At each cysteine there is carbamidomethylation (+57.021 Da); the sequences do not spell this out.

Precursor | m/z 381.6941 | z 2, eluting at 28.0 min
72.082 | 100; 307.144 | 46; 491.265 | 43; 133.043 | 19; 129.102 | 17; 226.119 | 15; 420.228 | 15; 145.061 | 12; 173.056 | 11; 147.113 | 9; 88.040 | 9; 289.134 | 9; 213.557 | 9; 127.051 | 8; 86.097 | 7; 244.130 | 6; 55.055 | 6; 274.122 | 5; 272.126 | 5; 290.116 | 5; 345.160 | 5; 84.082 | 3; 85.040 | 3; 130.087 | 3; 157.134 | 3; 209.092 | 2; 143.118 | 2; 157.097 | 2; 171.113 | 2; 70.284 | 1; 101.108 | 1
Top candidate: DGVALCK, probability 0.99
Theoretical neutral mass: 761.3742 Da
Precursor mass error: -0.7 ppm
Explained intensity: 88%
Bond coverage: 5 of 6
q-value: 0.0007
Protein's organism: Dreissena polymorpha
Stretches of unproven order: D1-G2
Marked peaks:
72.082	immonium V
84.082	immonium K-NH3
86.097	immonium L/I
88.040	a1
101.108	immonium K
129.102	y1-H2O
130.087	y1-NH3
133.043	immonium C(cam)
143.118	internal VA-CO
145.061	a2
147.113	y1
157.097	internal GV
171.113	internal VA
173.056	b2
244.130	a3
272.126	b3
274.122	internal LC
289.134	y2-H2O
290.116	y2-NH3
307.144	y2
345.160	internal ALC
420.228	y3
491.265	y4

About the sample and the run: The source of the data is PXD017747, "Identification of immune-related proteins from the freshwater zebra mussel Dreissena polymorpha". Sample from Dreissena polymorpha. Proteins were subjected to digestion with trypsin. These spectra were measured on Q Exactive HF.